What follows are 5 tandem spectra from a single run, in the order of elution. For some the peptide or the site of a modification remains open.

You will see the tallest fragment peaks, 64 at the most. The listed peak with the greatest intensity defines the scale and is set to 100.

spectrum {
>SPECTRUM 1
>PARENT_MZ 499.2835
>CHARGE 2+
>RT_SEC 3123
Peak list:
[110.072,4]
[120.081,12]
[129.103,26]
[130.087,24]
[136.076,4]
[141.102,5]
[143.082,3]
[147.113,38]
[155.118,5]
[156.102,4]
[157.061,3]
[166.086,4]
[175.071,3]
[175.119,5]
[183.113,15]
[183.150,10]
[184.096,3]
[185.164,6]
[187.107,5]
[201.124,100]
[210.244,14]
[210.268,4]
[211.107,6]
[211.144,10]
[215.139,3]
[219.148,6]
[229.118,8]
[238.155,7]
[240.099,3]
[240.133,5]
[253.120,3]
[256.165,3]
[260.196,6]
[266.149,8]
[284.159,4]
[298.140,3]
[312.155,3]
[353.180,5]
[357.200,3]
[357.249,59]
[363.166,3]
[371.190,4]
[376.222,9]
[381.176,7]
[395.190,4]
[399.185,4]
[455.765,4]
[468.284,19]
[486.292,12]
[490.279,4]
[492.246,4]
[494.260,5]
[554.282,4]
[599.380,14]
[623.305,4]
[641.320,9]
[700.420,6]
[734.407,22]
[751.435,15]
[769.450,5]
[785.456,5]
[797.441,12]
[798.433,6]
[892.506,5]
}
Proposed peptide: DLS(-h2o)TIEPLK
Posterior probability: 60%
Close rivals: DIS(-h2o)TLEPLK (confidence 20%); DLST(-h2o)IEPLK (confidence 5%)
Ions assigned for the leading candidate: a2 201.12, y3 357.25, y1 147.11, y1-H2O 129.10, y1-NH3 130.09, y4-H2O 468.28, y7-H2O 751.44, int. LS(-h2o) 183.11, y5 599.38, y4 486.29, int. PL-CO 183.15, int. PL 211.14, y7-H2O++ 376.22, b6 641.32, b2 229.12, int. LS(-h2o)T-H2O 266.15, b4-H2O 381.18, b2-H2O 211.11, y2 260.20, y6 700.42, y7 769.45, int. LS(-h2o)-CO 155.12, b5-H2O 494.26, b6-H2O 623.31, b4 399.19, a4 371.19, int. LS(-h2o)T 284.16, parent-H2O++ 490.28, b3 298.14, int. TI 215.14

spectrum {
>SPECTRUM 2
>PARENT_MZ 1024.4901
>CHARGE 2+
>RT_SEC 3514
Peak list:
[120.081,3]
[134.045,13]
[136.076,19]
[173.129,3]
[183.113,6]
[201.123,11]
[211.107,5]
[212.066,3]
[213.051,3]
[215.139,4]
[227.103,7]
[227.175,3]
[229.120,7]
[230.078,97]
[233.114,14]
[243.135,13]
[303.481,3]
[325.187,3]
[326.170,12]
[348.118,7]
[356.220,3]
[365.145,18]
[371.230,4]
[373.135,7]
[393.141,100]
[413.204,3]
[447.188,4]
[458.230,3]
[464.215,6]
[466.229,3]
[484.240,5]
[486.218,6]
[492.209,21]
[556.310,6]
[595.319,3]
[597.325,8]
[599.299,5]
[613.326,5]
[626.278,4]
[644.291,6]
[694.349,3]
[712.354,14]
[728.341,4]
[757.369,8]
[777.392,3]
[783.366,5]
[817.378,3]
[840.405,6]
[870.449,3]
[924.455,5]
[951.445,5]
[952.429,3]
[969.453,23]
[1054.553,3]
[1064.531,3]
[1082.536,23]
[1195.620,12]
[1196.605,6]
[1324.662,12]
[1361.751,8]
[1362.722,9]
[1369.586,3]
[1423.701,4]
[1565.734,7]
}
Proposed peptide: DNYVPEVSALDQEIIEVD
Posterior probability: 55%
Close rivals: another sequence or form (confidence 45%)
Ions assigned: b3 393.14, b2 230.08, b4 492.21, Y immonium 136.08, a3 365.15, y2 233.11, int. EI 243.14, y1 134.05, int. VPE 326.17, int. EV-CO 201.12, int. PEVSAL 597.33, int. DQE 373.14, int. PE 227.10, int. EV 229.12, int. LDQE 486.22, a4 464.22, int. EV-H2O 211.11, int. PEVSA 484.24, int. VSAL 371.23, int. EI-CO 215.14, b7 817.38, int. II 227.18, b2-H2O 212.07, b2-NH3 213.05, int. PEVS 413.20, int. EII 356.22

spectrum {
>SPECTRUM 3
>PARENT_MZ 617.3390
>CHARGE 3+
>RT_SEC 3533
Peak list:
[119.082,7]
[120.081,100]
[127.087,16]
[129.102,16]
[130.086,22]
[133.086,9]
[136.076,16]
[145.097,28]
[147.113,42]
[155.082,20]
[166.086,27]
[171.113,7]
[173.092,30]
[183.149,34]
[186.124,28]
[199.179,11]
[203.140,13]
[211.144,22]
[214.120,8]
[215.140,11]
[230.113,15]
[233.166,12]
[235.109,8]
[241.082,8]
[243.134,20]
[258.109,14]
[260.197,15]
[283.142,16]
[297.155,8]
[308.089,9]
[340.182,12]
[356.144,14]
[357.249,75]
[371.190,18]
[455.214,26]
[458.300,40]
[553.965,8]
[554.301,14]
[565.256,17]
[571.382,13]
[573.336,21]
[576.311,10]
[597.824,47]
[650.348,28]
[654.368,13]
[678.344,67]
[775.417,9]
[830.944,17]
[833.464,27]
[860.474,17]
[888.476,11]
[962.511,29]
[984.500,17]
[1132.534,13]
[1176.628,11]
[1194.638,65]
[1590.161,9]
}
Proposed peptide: ATQELIPIEDFITPLK + a sodium ion in place of a proton (+21.982 Da) (site open)
Posterior probability: 90%
Species: Homo sapiens
Ions assigned: F immonium 120.08, y3 357.25, y10 1194.64, y10++ 597.82, y1 147.11, y4 458.30, int. IP-CO 183.15, b2 173.09, a2 145.10, y7 833.46, y1-NH3 130.09, int. IP 211.14, int. EL 243.13, b2-H2O 155.08, int. QEL 371.19, y8 984.50, y14-NH3++ 830.94, y1-H2O 129.10, b3-H2O 283.14, int. TQ 230.11, y2 260.20, int. QE 258.11, y5 571.38, b10 1132.53, y11++ 654.37, y10-H2O 1176.63, int. IT 215.14, y13++ 775.42

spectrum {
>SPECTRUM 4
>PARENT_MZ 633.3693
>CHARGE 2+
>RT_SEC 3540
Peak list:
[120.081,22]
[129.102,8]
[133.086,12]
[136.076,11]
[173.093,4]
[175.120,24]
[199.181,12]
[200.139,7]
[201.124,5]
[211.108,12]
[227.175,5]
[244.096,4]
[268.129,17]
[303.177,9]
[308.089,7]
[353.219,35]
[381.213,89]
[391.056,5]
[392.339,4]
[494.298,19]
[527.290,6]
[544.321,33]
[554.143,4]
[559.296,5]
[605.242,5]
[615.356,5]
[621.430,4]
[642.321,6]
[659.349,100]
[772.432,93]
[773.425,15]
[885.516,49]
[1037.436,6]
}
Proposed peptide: ID(-h2o)GLLIDQIQR
Posterior probability: 90%
Precursor error: +8.0 ppm
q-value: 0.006
Species: Homo sapiens
Order not shown by the fragments: I1-D2, Q8-I9
Ions assigned: y5 659.35, y6 772.43, b4 381.21, y7 885.52, a4 353.22, y4 544.32, y1 175.12, b5 494.30, b3 268.13, b2 211.11, int. LL-CO 199.18, y2 303.18, y4-NH3 527.29, y5-NH3 642.32, int. LL 227.18

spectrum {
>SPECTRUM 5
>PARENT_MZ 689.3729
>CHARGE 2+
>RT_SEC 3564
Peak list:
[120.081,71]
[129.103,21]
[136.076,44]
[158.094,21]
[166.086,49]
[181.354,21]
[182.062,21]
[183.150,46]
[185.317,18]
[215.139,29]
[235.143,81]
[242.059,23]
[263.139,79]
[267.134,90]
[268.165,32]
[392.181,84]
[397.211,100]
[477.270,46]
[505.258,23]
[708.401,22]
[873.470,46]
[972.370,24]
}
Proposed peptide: VYEIPGLEPITF
Posterior probability: 99%
Precursor error: +6.1 ppm
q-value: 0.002
Species: Homo sapiens
Cleavage: one end was not made by the enzyme
Order not shown by the fragments: V1-Y2, P5-E8, P9-I10
Ions assigned: y2 267.13, b3 392.18, a2 235.14, b2 263.14, F immonium 120.08, y1 166.09, y4 477.27, y8 873.47, Y immonium 136.08, int. IPG 268.17, int. IT 215.14

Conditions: Biological source: Homo sapiens. The digest was prepared with trypsin. Fragment spectra were generated by HCD and measured on LTQ Orbitrap.